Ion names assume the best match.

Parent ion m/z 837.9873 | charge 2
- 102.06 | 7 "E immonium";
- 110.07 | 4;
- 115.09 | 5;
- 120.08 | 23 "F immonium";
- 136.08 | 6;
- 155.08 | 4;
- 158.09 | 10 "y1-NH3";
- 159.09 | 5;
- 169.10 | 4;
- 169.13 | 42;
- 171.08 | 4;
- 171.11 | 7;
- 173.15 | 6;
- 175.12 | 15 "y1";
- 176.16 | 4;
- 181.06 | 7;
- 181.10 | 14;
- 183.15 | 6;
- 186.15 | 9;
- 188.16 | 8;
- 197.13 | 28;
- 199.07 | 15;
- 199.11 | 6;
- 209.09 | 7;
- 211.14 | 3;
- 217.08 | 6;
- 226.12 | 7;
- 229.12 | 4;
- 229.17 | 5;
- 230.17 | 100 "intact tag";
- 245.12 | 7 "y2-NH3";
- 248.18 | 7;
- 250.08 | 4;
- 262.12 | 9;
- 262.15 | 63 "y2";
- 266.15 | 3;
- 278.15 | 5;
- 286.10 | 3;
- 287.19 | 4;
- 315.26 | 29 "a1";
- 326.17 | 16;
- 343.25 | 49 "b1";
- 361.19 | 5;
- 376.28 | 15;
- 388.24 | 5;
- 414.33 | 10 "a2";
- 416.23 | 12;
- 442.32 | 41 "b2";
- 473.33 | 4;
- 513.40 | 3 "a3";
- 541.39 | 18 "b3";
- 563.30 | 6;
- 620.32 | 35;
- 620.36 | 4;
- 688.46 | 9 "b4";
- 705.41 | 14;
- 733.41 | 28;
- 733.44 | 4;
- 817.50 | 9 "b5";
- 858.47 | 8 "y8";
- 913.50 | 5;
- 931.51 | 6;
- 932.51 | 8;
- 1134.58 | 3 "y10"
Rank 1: [TMT6plex]-LVVFEPTLGLDSR
Certainty: secure, 99%
Mods: a TMT 6/10/11-plex tag on the N-terminus
Elemental formula: C74[13C]4H128N17[15N]O22
Theoretical neutral mass: 1673.9555 Da
Precursor mass error: +2.7 ppm
Matched intensity: 49%
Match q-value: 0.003
Neutral mass: 1673.960 Da

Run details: Sample from Emiliania huxleyi. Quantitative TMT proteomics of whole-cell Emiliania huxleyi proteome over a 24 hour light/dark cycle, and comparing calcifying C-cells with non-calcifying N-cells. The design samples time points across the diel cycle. Peptides were generated by digestion with trypsin. These are HCD spectra acquired on Q Exactive HF.